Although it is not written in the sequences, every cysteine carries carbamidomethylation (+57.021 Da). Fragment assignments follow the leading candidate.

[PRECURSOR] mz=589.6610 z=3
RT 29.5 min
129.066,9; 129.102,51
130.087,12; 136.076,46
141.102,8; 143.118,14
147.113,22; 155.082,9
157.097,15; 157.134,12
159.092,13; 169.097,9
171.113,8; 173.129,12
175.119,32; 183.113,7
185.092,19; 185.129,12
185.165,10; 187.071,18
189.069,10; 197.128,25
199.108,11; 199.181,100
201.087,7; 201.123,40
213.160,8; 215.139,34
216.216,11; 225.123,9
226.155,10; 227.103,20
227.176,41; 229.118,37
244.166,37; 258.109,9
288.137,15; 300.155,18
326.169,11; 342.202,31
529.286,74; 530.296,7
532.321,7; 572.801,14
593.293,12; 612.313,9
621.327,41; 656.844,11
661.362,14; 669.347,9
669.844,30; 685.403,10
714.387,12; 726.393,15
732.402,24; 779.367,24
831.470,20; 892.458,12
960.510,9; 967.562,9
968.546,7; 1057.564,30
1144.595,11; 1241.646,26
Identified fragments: y1 at 147.113 | y4 at 532.321 | y5 at 661.362 | y6 at 732.402 | y7 at 831.470 | y8 at 960.510 | y9 at 1057.564 | y9(2+) at 529.286 | y10 at 1144.595 | y10(2+) at 572.801 | y11 at 1241.646 | y11(2+) at 621.327 | y12(2+) at 656.844 | b2 at 227.176 | b3 at 342.202 | y1-18 at 129.102 | y1-17 at 130.087 | y6-18 at 714.387 | a2 at 199.181 | int. AP-28 at 141.102 | int. VA-28 at 143.118 | int. PS-28 at 157.097 | int. LA-28 at 157.134 | int. AP at 169.097 | int. VA at 171.113 | int. PS at 185.092 | int. LA at 185.129 | int. PE-28 at 199.108 | int. AE at 201.087 | int. LD-28 at 201.123 | int. PE at 227.103 | int. LD at 229.118 | int. EQ at 258.109 | int. DLA at 300.155 | int. PEV at 326.169
Ranking:
  LLDLAPSPEVAEQTRK 99%
Modified residues: none; Molecular formula: C77H131N21O26; Explained intensity: 63%; Cleavages seen: 12 of 15; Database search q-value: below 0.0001; Organism: Echinococcus multilocularis; Observed mass: 1765.961 Da; Residues the ladder does not order: Q13-R15

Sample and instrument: Derived from Echinococcus multilocularis. The sample: material: metacestode vesicle tissue; method: nanoLC C18, Q Exactive, data-dependent label-free. Digestion was done with trypsin. The experiment used HCD for fragmentation.